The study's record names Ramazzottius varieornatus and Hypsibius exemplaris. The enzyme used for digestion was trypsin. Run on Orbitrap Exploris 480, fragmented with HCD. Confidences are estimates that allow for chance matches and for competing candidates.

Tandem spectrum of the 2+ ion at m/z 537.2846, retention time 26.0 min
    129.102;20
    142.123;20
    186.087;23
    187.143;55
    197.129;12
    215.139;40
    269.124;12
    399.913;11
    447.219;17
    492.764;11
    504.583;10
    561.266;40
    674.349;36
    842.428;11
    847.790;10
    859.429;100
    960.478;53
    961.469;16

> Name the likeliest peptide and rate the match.
LTGQINEGNK
Conf.: near certain

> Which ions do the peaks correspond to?
447.219 [y4]; 561.266 [y5]; 674.349 [y6]; 859.429 [y8]; 960.478 [y9]; 215.139 [b2]; 129.102 [y1-18]; 197.129 [b2-18]; 187.143 [a2]; 186.087 [int(GQ)]

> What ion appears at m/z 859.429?
The signal at m/z 859.429 corresponds to y8, namely the last 8 residues (GQINEGNK), charge 1+.